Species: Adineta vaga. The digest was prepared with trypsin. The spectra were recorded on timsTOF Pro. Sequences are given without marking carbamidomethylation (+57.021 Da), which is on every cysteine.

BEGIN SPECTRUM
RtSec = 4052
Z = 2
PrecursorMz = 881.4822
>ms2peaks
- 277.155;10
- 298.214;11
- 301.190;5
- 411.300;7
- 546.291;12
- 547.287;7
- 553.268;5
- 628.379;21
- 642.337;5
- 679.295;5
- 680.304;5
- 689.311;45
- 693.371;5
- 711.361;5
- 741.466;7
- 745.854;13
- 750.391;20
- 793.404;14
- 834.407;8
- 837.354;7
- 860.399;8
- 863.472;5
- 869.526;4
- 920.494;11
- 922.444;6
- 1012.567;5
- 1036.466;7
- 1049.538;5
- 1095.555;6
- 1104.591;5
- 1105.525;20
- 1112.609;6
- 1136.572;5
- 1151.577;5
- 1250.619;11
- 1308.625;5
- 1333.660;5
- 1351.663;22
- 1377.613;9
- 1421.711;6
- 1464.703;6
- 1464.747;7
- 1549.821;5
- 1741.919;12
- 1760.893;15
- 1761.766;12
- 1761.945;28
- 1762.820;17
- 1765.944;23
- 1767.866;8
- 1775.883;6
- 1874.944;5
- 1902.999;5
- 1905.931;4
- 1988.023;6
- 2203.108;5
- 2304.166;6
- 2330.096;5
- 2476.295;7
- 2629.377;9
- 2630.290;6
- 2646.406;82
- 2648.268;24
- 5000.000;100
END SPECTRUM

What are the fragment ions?
298.214: b(3), 411.300: b(4), 546.291: y(5), 693.371: y(6), 750.391: y(7), 863.472: y(8), 920.494: y(9), 1012.567: b(11), 1049.538: y(10), 1136.572: y(11), 1250.619: y(13), 1333.660: y(14)-18, 1351.663: y(14), 1464.747: y(15), 1761.945: p

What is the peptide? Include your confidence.
IALITGGSEGIGFATAQR
Match confidence: firm
Other candidates: none

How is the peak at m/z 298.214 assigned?
Identity of m/z 298.214: b(3) - the first 3 residues (IAL), charge 1+.

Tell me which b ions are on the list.
b3, b4 and b11.